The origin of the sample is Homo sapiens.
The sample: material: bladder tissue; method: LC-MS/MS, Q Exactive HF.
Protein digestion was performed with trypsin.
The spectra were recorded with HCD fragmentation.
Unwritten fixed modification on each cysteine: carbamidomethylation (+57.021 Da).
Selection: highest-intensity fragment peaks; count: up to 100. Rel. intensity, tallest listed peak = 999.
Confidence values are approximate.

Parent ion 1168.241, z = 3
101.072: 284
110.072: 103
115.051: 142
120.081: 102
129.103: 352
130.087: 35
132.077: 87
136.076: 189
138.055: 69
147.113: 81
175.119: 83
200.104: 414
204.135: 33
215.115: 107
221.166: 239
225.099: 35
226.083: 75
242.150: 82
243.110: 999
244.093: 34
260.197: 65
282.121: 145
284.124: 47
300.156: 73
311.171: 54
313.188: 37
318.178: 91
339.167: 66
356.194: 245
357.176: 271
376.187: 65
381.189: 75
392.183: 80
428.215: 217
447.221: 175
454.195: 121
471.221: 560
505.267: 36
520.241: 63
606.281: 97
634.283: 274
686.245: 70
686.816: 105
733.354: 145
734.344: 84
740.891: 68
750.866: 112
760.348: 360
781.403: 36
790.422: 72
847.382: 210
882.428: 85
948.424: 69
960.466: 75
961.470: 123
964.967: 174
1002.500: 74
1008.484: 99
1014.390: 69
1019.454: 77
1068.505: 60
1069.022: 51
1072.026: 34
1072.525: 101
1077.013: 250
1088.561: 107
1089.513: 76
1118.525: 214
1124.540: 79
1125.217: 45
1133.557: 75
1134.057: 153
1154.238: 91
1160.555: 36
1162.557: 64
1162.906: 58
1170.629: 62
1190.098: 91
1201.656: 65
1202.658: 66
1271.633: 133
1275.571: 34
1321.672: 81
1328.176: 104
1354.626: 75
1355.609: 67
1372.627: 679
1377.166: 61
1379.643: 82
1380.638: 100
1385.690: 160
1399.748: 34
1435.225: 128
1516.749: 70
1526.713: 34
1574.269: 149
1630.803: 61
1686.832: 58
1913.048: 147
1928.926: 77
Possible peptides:
1. [+43.0058]-AQLDYVDLYLIHSPMSLKPGEELSPTDENGK: very high, 99%
Mods: carbamylation on the N-terminus | Chemical formula: C154H240N38O53S | Protein: Aldo-keto reductase family 1 member C3 (AKR1C3, P42330) | Measured neutral mass: 3501.701 Da | Residues the ladder does not order: P14-L17, G20-E21, P25-D27
Interpreted peaks: [(243.11, "b2"), (1372.63, "y13"), (471.22, "b4"), (760.35, "y7"), (129.10, "y1-H2O"), (101.07, "immonium Q"), (634.28, "b5"), (357.18, "int. QLD"), (1077.01, "y20 2+"), (356.19, "b3"), (847.38, "y8"), (136.08, "immonium Y"), (447.22, "y4"), (964.97, "y18 2+"), (1385.69, "y25 2+"), (1134.06, "y21 2+ iso1"), (1574.27, "y28 2+"), (733.35, "b6"), (115.05, "b1"), (1271.63, "y23 2+"), (1435.23, "y26 2+"), (961.47, "b8"), (454.20, "b4-NH3"), (750.87, "y14 2+"), (215.12, "a2"), (686.82, "y13 2+"), (1328.18, "y24 2+"), (110.07, "immonium H"), (1008.48, "y19 2+"), (318.18, "y3"), (1190.10, "y22 2+"), (242.15, "int. QL"), (147.11, "y1"), (392.18, "int. LDY"), (1928.93, "y18"), (1089.51, "y10"), (1133.56, "y21 2+"), (226.08, "b2-NH3"), (1354.63, "y13-H2O"), (960.47, "y9"), (1516.75, "y27 2+"), (1355.61, "y13-NH3"), (339.17, "b3-NH3"), (1162.56, "parent-NH3 3+"), (520.24, "int. QLDY"), (1377.17, "y25-NH3 2+"), (1630.80, "y29 2+"), (1068.51, "y20-NH3 2+"), (284.12, "int. PGE"), (505.27, "int. DLYL"), (225.10, "b2-H2O"), (130.09, "y1-NH3"), (1275.57, "y12"), (244.09, "int. EN"), (204.14, "y2")]